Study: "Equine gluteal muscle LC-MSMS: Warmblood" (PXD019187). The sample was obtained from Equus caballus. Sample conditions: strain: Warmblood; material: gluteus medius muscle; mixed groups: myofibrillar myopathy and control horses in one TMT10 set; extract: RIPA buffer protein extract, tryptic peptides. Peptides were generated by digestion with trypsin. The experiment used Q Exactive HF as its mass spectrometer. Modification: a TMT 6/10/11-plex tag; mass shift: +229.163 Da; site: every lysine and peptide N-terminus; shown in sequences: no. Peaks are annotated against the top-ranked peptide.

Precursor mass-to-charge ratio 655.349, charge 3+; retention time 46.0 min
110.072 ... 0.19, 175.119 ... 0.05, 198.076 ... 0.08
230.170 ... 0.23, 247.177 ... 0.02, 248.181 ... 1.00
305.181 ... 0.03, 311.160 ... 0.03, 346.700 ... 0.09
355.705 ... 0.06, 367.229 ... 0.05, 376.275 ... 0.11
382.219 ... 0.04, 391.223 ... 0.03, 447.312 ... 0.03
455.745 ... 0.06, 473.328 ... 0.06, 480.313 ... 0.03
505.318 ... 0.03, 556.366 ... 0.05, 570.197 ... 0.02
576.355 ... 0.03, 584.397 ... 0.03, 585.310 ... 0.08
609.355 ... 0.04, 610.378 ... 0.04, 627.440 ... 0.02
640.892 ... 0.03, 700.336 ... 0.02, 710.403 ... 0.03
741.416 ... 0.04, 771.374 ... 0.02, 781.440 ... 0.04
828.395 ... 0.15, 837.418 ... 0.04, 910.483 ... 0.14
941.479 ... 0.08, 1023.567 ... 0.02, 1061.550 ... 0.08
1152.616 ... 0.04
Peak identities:
110.072  imm H
175.119  y1
230.170  whole tag
305.181  b3(2+)
346.700  b4-H2O(2+)
355.705  b4(2+)
367.229  b1
382.219  b5-H2O(2+)
391.223  b5(2+)
455.745  b6(2+)
480.313  b2
585.310  y5
609.355  b3
700.336  y6
710.403  b4
771.374  y7
781.440  b5
828.395  y8
910.483  b6
941.479  y9
1023.567  b7
Rank 1: HLETAEILGADTHTAR (prob. 0.99)
Cleavages seen: 12 of 15
Neutral mass: 1963.025 Da
Order taken from the database: T12-A15